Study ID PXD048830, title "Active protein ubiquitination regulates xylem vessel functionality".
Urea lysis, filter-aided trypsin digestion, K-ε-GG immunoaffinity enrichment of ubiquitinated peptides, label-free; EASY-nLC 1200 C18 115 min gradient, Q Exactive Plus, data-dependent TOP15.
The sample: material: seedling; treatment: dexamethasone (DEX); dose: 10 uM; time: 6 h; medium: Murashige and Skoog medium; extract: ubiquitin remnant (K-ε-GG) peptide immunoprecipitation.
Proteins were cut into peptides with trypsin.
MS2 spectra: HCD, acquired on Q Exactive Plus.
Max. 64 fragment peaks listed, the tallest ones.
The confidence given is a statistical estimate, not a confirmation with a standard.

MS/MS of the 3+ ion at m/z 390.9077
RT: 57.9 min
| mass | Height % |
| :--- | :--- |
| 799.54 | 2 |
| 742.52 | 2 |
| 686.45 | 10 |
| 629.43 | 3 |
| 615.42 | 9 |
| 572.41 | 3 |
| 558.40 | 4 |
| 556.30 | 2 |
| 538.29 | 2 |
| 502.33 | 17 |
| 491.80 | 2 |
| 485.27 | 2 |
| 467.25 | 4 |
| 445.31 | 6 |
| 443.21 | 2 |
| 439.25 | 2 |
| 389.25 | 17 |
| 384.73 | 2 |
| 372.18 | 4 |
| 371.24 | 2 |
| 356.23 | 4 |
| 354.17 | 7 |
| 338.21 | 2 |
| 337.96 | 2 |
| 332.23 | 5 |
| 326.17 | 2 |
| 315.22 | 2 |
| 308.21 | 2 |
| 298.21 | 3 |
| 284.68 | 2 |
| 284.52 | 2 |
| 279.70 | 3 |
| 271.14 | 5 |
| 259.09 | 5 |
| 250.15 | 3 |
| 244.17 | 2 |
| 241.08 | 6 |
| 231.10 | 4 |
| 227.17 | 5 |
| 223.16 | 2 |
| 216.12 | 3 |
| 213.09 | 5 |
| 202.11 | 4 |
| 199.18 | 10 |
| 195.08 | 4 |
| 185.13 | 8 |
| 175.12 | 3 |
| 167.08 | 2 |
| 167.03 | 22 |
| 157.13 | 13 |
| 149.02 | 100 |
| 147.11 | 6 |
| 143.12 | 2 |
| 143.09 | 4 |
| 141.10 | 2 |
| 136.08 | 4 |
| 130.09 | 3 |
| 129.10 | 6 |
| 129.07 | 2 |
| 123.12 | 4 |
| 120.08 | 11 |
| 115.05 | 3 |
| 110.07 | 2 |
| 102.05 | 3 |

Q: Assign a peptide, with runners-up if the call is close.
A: EEILALIK[GG]K (99%)

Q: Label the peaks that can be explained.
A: 147.11 [y1]; 389.25 [y2]; 502.33 [y3]; 615.42 [y4]; 308.21 [y4 2+]; 686.45 [y5]; 799.54 [y6]; 259.09 [b2]; 372.18 [b3]; 485.27 [b4]; 556.30 [b5]; 129.10 [y1-H2O]; 130.09 [y1-NH3]; 371.24 [y2-H2O]; 241.08 [b2-H2O]; 354.17 [b3-H2O]; 467.25 [b4-H2O]; 538.29 [b5-H2O]; 102.05 [a1]; 231.10 [a2]; 298.21 [internal ILA]

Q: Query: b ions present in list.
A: b2, b3, b4 and b5.

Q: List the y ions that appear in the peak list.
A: y1, y2, y3, y4, y5 and y6.

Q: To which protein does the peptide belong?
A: NEDD8-specific protease 1 (NEDP1, Q9LSS7), residues 210 to 218.